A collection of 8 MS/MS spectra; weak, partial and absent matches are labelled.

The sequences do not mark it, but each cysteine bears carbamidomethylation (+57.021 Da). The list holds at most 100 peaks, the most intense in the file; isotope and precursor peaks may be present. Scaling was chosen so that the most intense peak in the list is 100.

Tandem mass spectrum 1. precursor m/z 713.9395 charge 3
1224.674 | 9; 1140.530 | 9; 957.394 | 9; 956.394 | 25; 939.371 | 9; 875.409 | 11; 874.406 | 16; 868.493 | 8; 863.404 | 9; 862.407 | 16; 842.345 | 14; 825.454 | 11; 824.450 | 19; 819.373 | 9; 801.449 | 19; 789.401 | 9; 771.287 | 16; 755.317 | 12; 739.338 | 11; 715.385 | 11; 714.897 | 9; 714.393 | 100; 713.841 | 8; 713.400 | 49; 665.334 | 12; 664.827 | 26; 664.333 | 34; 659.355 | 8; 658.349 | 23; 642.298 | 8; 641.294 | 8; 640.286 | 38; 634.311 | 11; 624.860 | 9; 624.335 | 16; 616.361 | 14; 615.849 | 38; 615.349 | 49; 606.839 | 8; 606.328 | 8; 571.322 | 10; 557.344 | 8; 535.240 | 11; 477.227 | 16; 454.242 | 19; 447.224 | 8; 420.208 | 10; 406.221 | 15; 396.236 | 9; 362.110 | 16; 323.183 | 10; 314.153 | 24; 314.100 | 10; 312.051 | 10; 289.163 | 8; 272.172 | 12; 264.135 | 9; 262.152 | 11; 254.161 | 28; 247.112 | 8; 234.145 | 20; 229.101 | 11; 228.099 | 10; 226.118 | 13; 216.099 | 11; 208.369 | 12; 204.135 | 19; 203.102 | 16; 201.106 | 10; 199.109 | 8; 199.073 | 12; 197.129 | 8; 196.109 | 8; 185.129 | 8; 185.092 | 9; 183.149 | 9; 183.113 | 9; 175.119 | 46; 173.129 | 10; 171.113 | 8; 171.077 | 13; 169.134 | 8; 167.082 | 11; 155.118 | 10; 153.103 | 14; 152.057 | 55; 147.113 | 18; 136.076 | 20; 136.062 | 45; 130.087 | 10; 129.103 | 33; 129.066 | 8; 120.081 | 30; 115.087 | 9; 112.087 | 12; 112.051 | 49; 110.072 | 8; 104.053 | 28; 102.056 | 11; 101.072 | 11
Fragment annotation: 175.119 y1, 420.208 y3, 477.227 y4, 640.286 y5, 755.317 y6, 842.345 y7, 956.394 y8, 535.240 y9^2, 1140.530 y10, 939.371 y8-NH3, 199.073 b2-H3PO4, 314.100 b3-H3PO4, 771.287 b9-H3PO4, 101.072 imm(Q), 102.056 imm(E), 104.053 imm(M), 112.087 imm(R-NH3), 136.076 imm(Y), 641.294 y5 13C, 957.394 y8 13C
Proposed peptide: S[+79.9663]EDGSGGQAMALNSDYGNMR (likely, 80%); else SEDGS[+79.9663]GGQAMALNSDYGNMR (unlikely, 15%)

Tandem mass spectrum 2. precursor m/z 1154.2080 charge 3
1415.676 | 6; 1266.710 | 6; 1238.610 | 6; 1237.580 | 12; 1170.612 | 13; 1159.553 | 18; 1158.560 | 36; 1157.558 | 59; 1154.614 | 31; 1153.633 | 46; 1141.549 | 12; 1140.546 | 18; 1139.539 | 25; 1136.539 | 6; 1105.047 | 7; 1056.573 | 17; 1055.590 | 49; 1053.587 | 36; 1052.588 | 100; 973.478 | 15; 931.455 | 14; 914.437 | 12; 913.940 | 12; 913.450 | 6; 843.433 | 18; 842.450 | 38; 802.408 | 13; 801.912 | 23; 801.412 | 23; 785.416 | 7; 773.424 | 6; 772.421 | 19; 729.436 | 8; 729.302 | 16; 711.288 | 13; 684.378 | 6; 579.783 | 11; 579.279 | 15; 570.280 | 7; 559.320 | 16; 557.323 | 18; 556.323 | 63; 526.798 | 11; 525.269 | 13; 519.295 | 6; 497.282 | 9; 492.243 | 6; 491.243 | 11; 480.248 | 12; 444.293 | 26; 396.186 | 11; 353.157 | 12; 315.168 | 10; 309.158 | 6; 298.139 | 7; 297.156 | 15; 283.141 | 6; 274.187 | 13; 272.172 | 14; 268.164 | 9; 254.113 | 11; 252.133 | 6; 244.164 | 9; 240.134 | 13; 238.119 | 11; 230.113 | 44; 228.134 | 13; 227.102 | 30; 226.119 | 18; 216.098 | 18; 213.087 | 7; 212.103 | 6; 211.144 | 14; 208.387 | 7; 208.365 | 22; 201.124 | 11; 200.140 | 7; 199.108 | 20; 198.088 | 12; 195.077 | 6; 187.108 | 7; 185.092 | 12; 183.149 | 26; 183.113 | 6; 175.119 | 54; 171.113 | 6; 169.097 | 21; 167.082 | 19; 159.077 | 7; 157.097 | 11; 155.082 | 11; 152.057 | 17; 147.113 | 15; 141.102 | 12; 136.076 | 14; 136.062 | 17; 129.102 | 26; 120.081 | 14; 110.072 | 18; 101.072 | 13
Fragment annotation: 175.119 y1, 274.187 y2, 556.323 y5, 684.378 y6, 785.416 y7, 842.450 y8, 1052.588 y10, 526.798 y10^2, 1266.710 y12, 216.098 b2, 353.157 b3, 729.302 b7, 1136.539 y23-H2O^2, 198.088 b2-H2O, 711.288 b7-H2O, 268.164 internal-PIG, 283.141 internal-PAN, 297.156 internal-QPA, 315.168 internal-IGSG, 101.072 imm(Q), 110.072 imm(H), 557.323 y5 13C, 1053.587 y10 13C
Proposed peptide: SQHSMSAIGSGQASGTGSVAS[+79.9663]PELTPIGTQPANVR (possible, 40%); else SQHSMSAIGS[+79.9663]GQASGTGSVASPELTPIGTQPANVR (unlikely, 15%); else SQHSMSAIGSGQAS[+79.9663]GTGSVASPELTPIGTQPANVR (unlikely, 10%); else SQHSMSAIGSGQASGTGS[+79.9663]VASPELTPIGTQPANVR (unlikely, 5%)

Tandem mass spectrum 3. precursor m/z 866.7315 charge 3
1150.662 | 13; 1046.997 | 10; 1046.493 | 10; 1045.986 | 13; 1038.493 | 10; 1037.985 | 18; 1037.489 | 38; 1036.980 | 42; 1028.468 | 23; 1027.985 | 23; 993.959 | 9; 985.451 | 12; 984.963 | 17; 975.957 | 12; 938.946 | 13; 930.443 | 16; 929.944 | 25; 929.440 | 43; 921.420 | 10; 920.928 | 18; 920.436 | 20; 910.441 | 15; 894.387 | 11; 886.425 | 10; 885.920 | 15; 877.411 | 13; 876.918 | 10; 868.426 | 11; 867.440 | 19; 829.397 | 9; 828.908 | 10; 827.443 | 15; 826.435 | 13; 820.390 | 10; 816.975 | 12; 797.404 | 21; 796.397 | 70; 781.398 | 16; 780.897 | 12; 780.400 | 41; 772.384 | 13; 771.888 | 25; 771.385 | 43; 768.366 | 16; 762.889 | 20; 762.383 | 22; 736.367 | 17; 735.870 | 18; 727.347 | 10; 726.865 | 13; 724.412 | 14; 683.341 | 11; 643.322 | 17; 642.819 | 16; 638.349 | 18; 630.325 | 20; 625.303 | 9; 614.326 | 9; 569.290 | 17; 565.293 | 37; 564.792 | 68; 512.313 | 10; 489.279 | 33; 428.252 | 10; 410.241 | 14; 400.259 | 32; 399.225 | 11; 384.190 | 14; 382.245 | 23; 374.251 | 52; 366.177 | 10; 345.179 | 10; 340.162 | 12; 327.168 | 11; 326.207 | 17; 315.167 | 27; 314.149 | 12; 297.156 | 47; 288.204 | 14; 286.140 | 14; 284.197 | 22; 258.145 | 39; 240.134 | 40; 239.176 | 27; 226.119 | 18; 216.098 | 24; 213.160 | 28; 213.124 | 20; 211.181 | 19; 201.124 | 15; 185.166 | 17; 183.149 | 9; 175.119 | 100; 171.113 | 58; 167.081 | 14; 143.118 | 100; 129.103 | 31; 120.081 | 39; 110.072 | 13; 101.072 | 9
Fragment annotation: 175.119 y1, 374.251 y3, 489.279 y4, 564.792 y10^2, 171.113 b2, 258.145 b3, 315.167 b4, 428.252 b5, 642.819 y12-H3PO4^2, 735.870 y14-H3PO4^2, 771.385 y15-H3PO4^2, 828.908 y16-H3PO4^2, 885.920 y17-H3PO4^2, 929.440 y18-H3PO4^2, 1036.980 y20-H3PO4^2, 240.134 b3-H2O, 297.156 b4-H2O, 410.241 b5-H2O, 143.118 a2, 400.259 a5, 201.124 internal-LS, 216.098 internal-SQ, 345.179 internal-SGLS, 101.072 imm(Q), 565.293 y10^2 13C, 643.322 y12-H3PO4^2 13C, 736.367 y14-H3PO4^2 13C, 771.888 y15-H3PO4^2 13C, 772.384 y15-H3PO4^2 13C2, 886.425 y17-H3PO4^2 13C, 929.944 y18-H3PO4^2 13C, 930.443 y18-H3PO4^2 13C2, 1037.489 y20-H3PO4^2 13C, 1037.985 y20-H3PO4^2 13C2, 1038.493 y20-H3PO4^2 13C3
Proposed peptide: GLSGLSQSNDASVSS[+79.9663]PAAERDDAKR (likely, 75%); else GLSGLSQSNDASVS[+79.9663]SPAAERDDAKR (unlikely, 20%)

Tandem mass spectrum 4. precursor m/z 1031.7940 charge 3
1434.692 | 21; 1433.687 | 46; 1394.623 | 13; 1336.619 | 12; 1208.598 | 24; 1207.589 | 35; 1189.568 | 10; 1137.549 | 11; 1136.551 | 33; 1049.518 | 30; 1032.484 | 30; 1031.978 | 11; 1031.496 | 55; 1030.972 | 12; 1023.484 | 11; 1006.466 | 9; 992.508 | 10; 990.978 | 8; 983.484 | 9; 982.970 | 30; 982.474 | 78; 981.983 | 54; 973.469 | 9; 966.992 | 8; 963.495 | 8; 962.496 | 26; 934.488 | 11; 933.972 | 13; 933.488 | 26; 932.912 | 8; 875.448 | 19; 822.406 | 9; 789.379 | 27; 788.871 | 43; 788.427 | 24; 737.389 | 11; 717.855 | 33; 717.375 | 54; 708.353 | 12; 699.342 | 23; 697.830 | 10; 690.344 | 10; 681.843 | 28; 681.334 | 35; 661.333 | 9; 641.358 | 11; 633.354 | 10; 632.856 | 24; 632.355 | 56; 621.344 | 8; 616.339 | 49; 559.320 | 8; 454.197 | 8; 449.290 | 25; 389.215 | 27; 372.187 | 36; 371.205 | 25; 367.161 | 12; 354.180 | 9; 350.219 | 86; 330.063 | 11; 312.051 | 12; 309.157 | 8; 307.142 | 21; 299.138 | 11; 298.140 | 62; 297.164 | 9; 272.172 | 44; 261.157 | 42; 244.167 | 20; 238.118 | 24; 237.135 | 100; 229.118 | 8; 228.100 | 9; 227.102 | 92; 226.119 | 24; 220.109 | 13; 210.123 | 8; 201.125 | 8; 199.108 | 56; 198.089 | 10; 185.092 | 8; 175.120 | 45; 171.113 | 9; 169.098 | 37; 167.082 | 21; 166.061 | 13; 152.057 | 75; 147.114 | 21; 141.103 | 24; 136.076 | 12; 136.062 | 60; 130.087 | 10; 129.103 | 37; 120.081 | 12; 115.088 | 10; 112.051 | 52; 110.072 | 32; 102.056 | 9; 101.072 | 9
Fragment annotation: 147.114 y1, 261.157 y2, 389.215 y3, 559.320 y5, 616.339 y6, 717.375 y7, 788.427 y8, 875.448 y9, 962.496 y10, 1049.518 y11, 1136.551 y12, 1207.589 y13, 1336.619 y14, 1433.687 y15, 237.135 b2, 350.219 b3, 449.290 b4, 621.344 b6, 822.406 b8, 1023.484 b10, 129.103 y1-H2O, 130.087 y1-NH3, 371.205 y3-H2O, 372.187 y3-NH3, 1189.568 y13-H2O, 708.353 y15-H2O^2, 690.344 b7-H2O, 1006.466 b10-NH3, 1394.623 b15-H3PO4, 697.830 b15-H3PO4^2, 298.140 internal-APE, 101.072 imm(Q), 102.056 imm(E), 110.072 imm(H), 963.495 y10 13C, 1137.549 y12 13C, 1208.598 y13 13C, 1434.692 y15 13C
Proposed peptide: VHLVGDSNSNSGSAS[+79.9663]PAPEASSSSATGGIQNK (possible, 40%); else VHLVGDSNSNS[+79.9663]GSASPAPEASSSSATGGIQNK (unlikely, 30%); else VHLVGDSNSNSGS[+79.9663]ASPAPEASSSSATGGIQNK (unlikely, 20%)

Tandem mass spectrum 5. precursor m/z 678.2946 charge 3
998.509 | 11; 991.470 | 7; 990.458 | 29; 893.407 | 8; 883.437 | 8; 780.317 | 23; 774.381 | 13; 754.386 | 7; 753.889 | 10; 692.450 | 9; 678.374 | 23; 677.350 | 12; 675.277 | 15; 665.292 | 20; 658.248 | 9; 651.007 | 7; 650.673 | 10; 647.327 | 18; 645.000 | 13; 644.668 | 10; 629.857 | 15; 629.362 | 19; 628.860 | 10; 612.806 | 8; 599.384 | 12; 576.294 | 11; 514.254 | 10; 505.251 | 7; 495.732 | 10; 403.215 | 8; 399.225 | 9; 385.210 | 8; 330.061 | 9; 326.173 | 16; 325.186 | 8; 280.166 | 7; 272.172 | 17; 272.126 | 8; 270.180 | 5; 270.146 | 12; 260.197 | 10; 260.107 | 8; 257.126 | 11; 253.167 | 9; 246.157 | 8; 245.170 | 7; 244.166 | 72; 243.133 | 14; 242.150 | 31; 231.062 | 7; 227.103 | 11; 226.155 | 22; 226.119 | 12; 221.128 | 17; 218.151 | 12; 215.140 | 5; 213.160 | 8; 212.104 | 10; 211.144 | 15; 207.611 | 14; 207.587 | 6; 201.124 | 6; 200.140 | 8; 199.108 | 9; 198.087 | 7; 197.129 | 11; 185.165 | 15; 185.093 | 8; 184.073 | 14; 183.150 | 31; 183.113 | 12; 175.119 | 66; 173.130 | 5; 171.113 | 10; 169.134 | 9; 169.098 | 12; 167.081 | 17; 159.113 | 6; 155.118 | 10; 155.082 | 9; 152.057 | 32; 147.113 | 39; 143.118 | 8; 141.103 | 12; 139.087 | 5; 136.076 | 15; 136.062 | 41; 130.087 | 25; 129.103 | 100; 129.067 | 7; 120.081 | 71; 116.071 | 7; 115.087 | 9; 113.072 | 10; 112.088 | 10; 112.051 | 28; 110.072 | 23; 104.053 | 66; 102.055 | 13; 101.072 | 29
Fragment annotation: 147.113 y1, 244.166 y2, 599.384 y5, 129.103 y1-H2O, 130.087 y1-NH3, 226.155 y2-H2O, 675.277 b6-H3PO4, 221.128 a2, 270.180 internal-GVI, 272.126 internal-DGV, 385.210 internal-DGVI, 399.225 internal-GVIE, 101.072 imm(Q), 102.055 imm(E), 104.053 imm(M), 120.081 imm(F), 245.170 y2 13C
Proposed peptide: TFT[+79.9663]NDNMQMDGVIEIPK (possible, 45%); else T[+79.9663]FTNDNMQMDGVIEIPK (possible, 45%)

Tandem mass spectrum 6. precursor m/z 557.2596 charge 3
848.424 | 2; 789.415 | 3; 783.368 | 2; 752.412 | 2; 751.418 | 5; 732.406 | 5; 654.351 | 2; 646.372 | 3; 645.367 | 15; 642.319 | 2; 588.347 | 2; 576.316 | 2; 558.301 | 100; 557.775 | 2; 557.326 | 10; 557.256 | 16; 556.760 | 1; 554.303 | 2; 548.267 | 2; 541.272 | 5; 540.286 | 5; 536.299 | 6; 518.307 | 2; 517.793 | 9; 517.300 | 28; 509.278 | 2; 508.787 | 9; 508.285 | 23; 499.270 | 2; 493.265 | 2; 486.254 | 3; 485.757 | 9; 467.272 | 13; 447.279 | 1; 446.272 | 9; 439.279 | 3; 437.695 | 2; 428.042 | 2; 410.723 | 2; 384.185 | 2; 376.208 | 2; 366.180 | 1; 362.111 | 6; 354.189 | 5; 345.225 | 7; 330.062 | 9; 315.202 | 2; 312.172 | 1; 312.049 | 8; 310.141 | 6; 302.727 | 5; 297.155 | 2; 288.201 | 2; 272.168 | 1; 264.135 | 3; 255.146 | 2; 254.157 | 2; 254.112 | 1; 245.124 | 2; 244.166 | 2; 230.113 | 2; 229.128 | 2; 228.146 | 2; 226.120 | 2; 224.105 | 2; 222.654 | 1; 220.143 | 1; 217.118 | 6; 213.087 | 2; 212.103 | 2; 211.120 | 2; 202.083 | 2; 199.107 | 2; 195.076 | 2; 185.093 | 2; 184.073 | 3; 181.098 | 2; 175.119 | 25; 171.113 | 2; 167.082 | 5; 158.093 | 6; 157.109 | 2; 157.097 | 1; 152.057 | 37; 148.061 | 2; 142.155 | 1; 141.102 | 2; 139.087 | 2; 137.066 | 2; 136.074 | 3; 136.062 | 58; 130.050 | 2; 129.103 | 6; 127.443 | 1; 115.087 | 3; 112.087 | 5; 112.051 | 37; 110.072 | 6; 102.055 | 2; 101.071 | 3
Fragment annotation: 175.119 y1, 288.201 y2, 345.225 y3, 446.272 y4, 588.347 y6, 645.367 y7, 732.406 y8, 789.415 y9, 228.146 b2, 157.109 y1-H2O, 158.093 y1-NH3, 211.120 b2-NH3, 354.189 b4-H3PO4, 467.272 b5-H3PO4, 554.303 b6-H3PO4, 783.368 b8-H3PO4, 557.256 prec^3, 184.073 internal-GSG-H2O, 202.083 internal-GSG, 212.103 internal-ATG-H2O, 230.113 internal-ATG, 112.087 imm(R-NH3), 447.279 y4 13C, 646.372 y7 13C
Proposed peptide: ARGS[+79.9663]ISNDGSGAATGIR (probable, 85%); else ARGSIS[+79.9663]NDGSGAATGIR (unlikely, 15%)

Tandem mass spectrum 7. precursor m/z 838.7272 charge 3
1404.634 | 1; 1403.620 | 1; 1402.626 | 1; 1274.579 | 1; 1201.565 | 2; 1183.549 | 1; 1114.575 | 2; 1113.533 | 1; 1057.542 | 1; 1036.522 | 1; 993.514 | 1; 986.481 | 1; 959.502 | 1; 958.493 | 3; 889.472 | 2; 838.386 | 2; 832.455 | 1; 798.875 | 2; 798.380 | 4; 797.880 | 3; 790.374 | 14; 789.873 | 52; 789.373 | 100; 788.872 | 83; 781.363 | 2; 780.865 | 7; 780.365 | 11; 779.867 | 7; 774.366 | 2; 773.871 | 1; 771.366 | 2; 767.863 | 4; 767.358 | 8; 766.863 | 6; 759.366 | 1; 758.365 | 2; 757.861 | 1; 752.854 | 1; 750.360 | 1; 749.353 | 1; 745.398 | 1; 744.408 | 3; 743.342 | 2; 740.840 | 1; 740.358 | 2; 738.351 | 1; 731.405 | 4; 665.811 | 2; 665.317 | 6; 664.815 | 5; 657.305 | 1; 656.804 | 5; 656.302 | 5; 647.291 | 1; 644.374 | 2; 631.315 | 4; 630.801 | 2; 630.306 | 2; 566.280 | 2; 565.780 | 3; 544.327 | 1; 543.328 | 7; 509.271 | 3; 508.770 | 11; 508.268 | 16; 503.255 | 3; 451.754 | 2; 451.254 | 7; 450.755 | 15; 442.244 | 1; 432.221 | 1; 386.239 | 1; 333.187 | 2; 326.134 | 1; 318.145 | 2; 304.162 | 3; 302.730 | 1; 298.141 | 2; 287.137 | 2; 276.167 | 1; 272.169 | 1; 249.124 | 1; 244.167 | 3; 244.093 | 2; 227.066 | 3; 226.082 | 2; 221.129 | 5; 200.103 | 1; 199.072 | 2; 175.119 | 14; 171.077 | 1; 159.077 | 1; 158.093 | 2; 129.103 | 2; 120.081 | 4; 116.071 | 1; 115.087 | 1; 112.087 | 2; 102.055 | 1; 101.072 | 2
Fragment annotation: 175.119 y1, 276.167 y2, 333.187 y3, 543.328 y5, 272.169 y5^2, 644.374 y6, 731.405 y7, 832.455 y8, 889.472 y9, 244.093 b2, 1201.565 b11, 158.093 y1-NH3, 958.493 y10-H3PO4, 1114.575 y12-H3PO4, 1036.522 y21-H3PO4^2, 226.082 b2-H2O, 227.066 b2-NH3, 1183.549 b11-H2O, 102.055 a1, 101.072 imm(Q), 112.087 imm(R-NH3), 544.327 y5 13C, 959.502 y10-H3PO4 13C
Proposed peptide: ENTSGPRPYAQTGVS[+79.9663]GTSTPIGTR (likely, 80%); else ENTSGPRPYAQT[+79.9663]GVSGTSTPIGTR (unlikely, 5%)

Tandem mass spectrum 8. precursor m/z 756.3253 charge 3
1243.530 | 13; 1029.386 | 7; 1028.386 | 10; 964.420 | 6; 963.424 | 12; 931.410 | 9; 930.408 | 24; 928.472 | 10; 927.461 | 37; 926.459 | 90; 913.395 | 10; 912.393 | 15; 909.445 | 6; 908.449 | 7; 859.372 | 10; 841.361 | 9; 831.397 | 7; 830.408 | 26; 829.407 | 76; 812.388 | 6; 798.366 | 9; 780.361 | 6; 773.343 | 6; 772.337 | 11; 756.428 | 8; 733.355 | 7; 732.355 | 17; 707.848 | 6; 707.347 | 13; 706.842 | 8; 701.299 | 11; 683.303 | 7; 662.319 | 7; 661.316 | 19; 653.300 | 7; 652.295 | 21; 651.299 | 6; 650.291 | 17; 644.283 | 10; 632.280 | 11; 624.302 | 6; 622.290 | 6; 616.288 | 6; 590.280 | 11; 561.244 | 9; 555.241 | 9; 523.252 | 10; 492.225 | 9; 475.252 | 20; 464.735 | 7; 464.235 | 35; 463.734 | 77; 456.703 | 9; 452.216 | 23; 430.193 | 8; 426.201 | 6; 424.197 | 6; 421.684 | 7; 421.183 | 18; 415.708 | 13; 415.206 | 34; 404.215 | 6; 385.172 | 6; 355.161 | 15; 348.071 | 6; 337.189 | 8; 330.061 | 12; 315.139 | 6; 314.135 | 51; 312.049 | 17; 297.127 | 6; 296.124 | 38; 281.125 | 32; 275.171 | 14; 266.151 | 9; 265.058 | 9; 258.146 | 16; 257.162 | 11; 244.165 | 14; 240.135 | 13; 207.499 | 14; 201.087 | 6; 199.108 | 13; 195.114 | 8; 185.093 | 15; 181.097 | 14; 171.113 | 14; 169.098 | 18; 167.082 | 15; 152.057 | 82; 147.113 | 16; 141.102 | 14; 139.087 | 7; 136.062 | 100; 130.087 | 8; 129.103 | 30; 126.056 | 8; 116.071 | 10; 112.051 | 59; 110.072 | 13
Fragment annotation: 147.113 y1, 275.171 y2, 404.215 y3, 475.252 y4, 590.280 y5, 661.316 y6, 732.355 y7, 829.407 y8, 415.206 y8^2, 926.459 y9, 463.734 y9^2, 265.058 b2, 1028.386 b10, 129.103 y1-H2O, 130.087 y1-NH3, 257.162 y2-H2O, 258.146 y2-NH3, 812.388 y8-NH3, 908.449 y9-H2O, 167.082 b2-H3PO4, 281.125 b3-H3PO4, 644.283 b6-H3PO4, 701.299 b7-H3PO4, 772.337 b8-H3PO4, 859.372 b9-H3PO4, 430.193 b9-H3PO4^2, 930.408 b10-H3PO4, 1243.530 b13-H3PO4, 240.135 internal-PAA, 266.151 internal-PPA, 296.124 internal-PTD-H2O, 314.135 internal-PTD, 337.189 internal-PPAA, 355.161 internal-PAAD, 385.172 internal-APTD, 421.183 internal-PEHG, 426.201 internal-PAADA, 452.216 internal-PPAAD, 492.225 internal-PEHGA, 523.252 internal-PPAADA, 555.241 internal-PAADAE, 632.280 internal-PNPEHG, 110.072 imm(H), 297.127 internal-PTD-H2O 13C, 315.139 internal-PTD 13C, 415.708 y8^2 13C, 464.235 y9^2 13C, 464.735 y9^2 13C2, 662.319 y6 13C, 733.355 y7 13C, 773.343 b8-H3PO4 13C, 830.408 y8 13C, 909.445 y9-H2O 13C, 927.461 y9 13C, 928.472 y9 13C2, 931.410 b10-H3PO4 13C, 1029.386 b10 13C
Proposed peptide: S[+79.9663]PNPEHGASAPTDPPAADAEQK (confident, 99%)

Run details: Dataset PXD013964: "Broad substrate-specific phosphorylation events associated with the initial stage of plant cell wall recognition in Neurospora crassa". Species of origin: Neurospora crassa. Cleavage enzyme: trypsin. Instrument: Q Exactive.